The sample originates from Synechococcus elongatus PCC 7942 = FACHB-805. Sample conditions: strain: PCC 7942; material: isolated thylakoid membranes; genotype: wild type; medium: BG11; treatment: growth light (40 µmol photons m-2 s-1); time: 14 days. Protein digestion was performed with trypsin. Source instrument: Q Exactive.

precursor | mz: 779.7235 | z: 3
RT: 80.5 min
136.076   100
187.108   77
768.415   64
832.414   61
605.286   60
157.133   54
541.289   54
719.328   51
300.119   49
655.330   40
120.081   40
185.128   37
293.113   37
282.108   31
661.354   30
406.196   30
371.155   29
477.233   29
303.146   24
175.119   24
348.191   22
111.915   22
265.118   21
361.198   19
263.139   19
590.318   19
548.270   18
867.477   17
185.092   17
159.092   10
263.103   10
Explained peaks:
mz,ion
175.12,y1
361.20,y2
605.29,y4
303.15,y4(2+)
719.33,y5
832.41,y6
185.13,b2
348.19,b3
477.23,b4
590.32,b5
661.35,b6
541.29,y4-64
655.33,y5-64
768.42,y6-64
867.48,y7-64
157.13,a2
185.09,PS internal
263.10,FD internal
265.12,YE-28 internal
282.11,DPS-18 internal
293.11,YE internal
300.12,DPS internal
371.16,PSDA internal
406.20,LYE internal
120.08,imm. F
136.08,imm. Y
159.09,imm. W
Interpretation: ALYELAIFDPSDAVLNPM[Oxidation]WR
Match probability: 99%
Could also be: none
Chemical formula: C108H161N25O31S
Precursor error: -1.0 ppm
Share of listed intensity explained: 88%
Bond coverage: 10 of 19
Taxon: Synechococcus elongatus
Measured neutral mass: 2336.149 Da
Stretches of unproven order: A1-L2, I7-V14, P17-M18